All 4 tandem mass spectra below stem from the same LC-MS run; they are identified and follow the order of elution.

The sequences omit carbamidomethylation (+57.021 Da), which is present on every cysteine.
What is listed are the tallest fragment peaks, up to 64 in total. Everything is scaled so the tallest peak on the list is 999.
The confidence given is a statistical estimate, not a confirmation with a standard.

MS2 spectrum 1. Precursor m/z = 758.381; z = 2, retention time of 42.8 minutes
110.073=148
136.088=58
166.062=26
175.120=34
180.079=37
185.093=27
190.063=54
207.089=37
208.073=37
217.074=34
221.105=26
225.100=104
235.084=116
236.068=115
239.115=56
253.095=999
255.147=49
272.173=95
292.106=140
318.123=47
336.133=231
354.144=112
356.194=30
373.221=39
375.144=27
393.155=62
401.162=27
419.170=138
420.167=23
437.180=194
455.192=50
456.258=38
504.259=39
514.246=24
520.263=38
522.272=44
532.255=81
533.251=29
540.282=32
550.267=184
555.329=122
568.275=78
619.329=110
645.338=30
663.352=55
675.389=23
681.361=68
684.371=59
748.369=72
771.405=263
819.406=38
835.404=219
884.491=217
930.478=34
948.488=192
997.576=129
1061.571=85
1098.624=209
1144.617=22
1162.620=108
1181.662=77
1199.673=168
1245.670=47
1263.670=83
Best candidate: DHTTLLSEVM(+15.99)TPR, probability 0.99
Modified residues: oxidation on M10
Molecular formula: C63H106N18O23S
Matched intensity: 79%
Cleavages seen: 11 of 12
Source protein: Inosine-5'-monophosphate dehydrogenase 1 (IMPDH1, P20839)
Residues: 170-182
Protein's organism: Homo sapiens
Precursor neutral mass: 1514.747 Da
Order taken from the database: D1-H2
Assigned peaks: 110.073 = imm(H), 175.120 = y1, 221.105 = int HT-H2O, 225.100 = a2, 235.084 = b2-H2O, 239.115 = int HT, 253.095 = b2, 255.147 = y2-NH3, 272.173 = y2, 336.133 = b3-H2O, 354.144 = b3, 356.194 = y3-NH3, 373.221 = y3, 437.180 = b4-H2O, 455.192 = b4, 456.258 = y4-CH4SO, 520.263 = y4, 540.282 = a5, 550.267 = b5-H2O, 555.329 = y5-CH4SO, 568.275 = b5, 619.329 = y5, 663.352 = b6-H2O, 681.361 = b6, 684.371 = y6-CH4SO, 748.369 = y6, 771.405 = y7-CH4SO, 835.404 = y7, 884.491 = y8-CH4SO, 930.478 = y8-H2O, 948.488 = y8, 997.576 = y9-CH4SO, 1061.571 = y9, 1098.624 = y10-CH4SO, 1144.617 = y10-H2O, 1162.620 = y10, 1199.673 = y11-CH4SO, 1245.670 = y11-H2O, 1263.670 = y11

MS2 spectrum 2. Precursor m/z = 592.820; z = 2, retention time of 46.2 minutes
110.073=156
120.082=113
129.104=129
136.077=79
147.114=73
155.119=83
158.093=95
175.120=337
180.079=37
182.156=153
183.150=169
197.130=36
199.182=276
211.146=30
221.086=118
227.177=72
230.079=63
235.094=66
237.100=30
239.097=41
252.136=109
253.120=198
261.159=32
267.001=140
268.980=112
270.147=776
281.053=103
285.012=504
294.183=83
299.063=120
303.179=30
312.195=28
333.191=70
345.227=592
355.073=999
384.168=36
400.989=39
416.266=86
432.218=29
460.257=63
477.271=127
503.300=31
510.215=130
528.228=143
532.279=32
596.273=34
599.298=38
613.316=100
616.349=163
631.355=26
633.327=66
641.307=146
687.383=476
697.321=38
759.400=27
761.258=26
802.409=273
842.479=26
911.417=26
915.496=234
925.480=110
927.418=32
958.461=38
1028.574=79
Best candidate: (+42.01)-NLIDAGVDGLR, probability 0.99
Modified residues: acetylation on the N-terminus
Molecular formula: C50H85N15O18
Matched intensity: 39%
Cleavages seen: 8 of 10
Source protein: Inosine-5'-monophosphate dehydrogenase 1 (IMPDH1, P20839)
Residues: 312-322
Protein's organism: Homo sapiens
Precursor neutral mass: 1183.625 Da
Order taken from the database: G6-V7, G9-L10
Assigned peaks: 158.093 = y1-NH3, 175.120 = y1, 252.136 = b2-H2O, 253.120 = b2-NH3, 270.147 = b2, 345.227 = y3, 460.257 = y4, 616.349 = y6, 687.383 = y7, 802.409 = y8, 915.496 = y9, 1028.574 = y10

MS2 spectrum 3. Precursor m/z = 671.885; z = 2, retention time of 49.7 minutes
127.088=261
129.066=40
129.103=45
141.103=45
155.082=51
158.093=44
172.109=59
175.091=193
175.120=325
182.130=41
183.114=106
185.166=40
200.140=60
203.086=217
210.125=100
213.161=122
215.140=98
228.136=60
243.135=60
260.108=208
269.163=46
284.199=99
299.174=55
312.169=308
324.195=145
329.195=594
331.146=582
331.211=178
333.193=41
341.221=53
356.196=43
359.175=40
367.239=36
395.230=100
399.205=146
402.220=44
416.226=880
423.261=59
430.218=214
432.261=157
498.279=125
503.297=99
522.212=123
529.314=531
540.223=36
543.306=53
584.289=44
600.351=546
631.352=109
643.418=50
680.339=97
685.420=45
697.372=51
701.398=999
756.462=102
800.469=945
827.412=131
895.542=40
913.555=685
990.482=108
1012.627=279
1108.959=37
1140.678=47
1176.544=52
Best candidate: AMQVLVTAISPGR, probability 0.99
Modified residues: none
Molecular formula: C58H103N17O17S
Matched intensity: 76%
Cleavages seen: 10 of 12
Source protein: Ankyrin repeat domain-containing protein 9 (ANKRD9, Q96BM1)
Residues: 282-294
Protein's organism: Homo sapiens
Precursor neutral mass: 1341.755 Da
Order taken from the database: A1-M2, P11-G12
Assigned peaks: 127.088 = int PG-CO, 155.082 = int PG, 158.093 = y1-NH3, 175.091 = a2, 175.120 = y1, 185.166 = int VL-CO, 200.140 = int QV-CO, 203.086 = b2, 213.161 = int VL, 228.136 = int QV, 260.108 = int MQ, 312.169 = y3-NH3, 329.195 = y3, 331.146 = b3, 341.221 = int QVL, 359.175 = int MQV, 399.205 = y4-NH3, 402.220 = a4, 416.226 = y4, 430.218 = b4, 529.314 = y5, 543.306 = b5, 600.351 = y6, 701.398 = y7, 800.469 = y8, 895.542 = y9-H2O, 913.555 = y9, 1012.627 = y10, 1140.678 = y11
Likely co-fragmented peptide: APGEYFFSDGVR, charge 2, m/z 672.82; its peaks: 331.211 = y3, 680.339 = y6, 827.412 = y7, 990.482 = y8, 1176.544 = y10

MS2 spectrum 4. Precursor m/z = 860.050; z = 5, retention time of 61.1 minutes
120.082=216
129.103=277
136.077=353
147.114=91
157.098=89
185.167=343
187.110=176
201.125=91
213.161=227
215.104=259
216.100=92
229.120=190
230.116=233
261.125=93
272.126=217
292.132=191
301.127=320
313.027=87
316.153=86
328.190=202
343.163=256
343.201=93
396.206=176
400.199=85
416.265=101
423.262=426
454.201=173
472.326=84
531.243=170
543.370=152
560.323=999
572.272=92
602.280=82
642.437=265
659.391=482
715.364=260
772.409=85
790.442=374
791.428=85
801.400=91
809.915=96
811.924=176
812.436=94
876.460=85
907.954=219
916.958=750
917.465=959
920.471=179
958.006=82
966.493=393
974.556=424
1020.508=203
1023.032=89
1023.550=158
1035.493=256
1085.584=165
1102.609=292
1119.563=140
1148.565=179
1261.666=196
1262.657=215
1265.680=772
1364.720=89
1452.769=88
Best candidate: EDDKYRLDLLTQAGVDVIVLDSSQGNSVYQIAMVHYIK, probability 0.99
Modified residues: none
Molecular formula: C190H303N49O62S
Matched intensity: 78%
Cleavages seen: 18 of 37
Source protein: Inosine-5'-monophosphate dehydrogenase 1 (IMPDH1, P20839)
Residues: 254-291
Protein's organism: Homo sapiens
Precursor neutral mass: 4295.214 Da
Order taken from the database: E1-D8, T11-G14, V15-D16, V19-L20, S22-Q24, G25-V28, I31-A32, Y36-I37
Assigned peaks: 129.103 = y1-H2O, 136.077 = imm(Y), 147.114 = y1, 157.098 = int GV, 185.167 = int VI-CO, 187.110 = int SV, 201.125 = int LD-CO, 213.161 = int VI, 215.104 = int VD, 216.100 = int SQ, 229.120 = int LD, 230.116 = int TQ, 272.126 = int GVD, 292.132 = int YQ, 316.153 = int LDS, 328.190 = int DVI, 343.163 = int AGVD, 343.201 = int LTQ, 400.199 = int VHY, 423.262 = y3, 531.243 = int MVHY, 560.323 = y4, 659.391 = y5, 772.409 = b13-H2O^2, 790.442 = y6, 791.428 = b21^3, 801.400 = b14-NH3^2, 809.915 = b14^2, 811.924 = y14^2, 907.954 = b16-H2O^2, 916.958 = b16^2, 917.465 = b16^2 13C, 966.493 = b17^2, 974.556 = y8, 1020.508 = y18^2, 1023.032 = b18^2, 1035.493 = b8, 1085.584 = y9-NH3, 1102.609 = y9, 1148.565 = b9, 1261.666 = b10, 1265.680 = y10

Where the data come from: The analysed material came from Homo sapiens. Proteolysis was carried out with trypsin. MS/MS fragmentation: HCD.